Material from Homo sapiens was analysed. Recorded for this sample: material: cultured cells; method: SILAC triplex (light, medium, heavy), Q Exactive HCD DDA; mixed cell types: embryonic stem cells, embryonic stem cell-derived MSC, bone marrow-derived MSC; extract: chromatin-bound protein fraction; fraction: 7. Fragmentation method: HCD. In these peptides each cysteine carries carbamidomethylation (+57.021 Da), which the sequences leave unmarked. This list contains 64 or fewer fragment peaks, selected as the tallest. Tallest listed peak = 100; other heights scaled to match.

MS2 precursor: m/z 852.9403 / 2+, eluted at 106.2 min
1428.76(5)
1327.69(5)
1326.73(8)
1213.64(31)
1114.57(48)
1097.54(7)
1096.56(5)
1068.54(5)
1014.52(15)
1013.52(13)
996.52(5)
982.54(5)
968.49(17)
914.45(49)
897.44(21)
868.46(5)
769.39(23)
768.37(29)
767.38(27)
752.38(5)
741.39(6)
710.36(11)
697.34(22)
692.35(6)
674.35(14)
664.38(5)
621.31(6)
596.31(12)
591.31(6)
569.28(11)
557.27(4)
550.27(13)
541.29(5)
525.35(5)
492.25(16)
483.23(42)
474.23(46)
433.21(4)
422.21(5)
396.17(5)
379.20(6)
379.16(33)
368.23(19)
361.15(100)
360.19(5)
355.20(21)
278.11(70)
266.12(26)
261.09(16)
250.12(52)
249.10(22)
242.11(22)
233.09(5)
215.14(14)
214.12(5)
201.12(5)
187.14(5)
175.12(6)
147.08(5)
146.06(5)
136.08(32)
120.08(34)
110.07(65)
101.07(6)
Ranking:
#1 NYTLVTVFGNLHQAQ (confidence 0.99)
Modified residues: none | Error: +1.7 ppm | Neutral mass: 1703.866 Da | Order not shown by the fragments: N1-Y2, H12-A14
Fragment matches:
mz,ion
101.07,immonium Q
110.07,immonium H
120.08,immonium F
136.08,immonium Y
147.08,y1
187.14,internal-TL-CO
201.12,internal-VT
215.14,internal-TL
250.12,a2
261.09,b2-NH3
266.12,internal-HQ
278.11,b2
361.15,b3-H2O
379.16,b3
422.21,internal-GNLH
474.23,b4-H2O
483.23,y4
492.25,b4
591.31,b5
596.31,y5
674.35,b6-H2O
692.35,b6
710.36,y6
767.38,y7
914.45,y8
1013.52,y9
1014.52,y9+i
1096.56,y10-H2O
1097.54,y10-NH3
1114.57,y10
1213.64,y11
1326.73,y12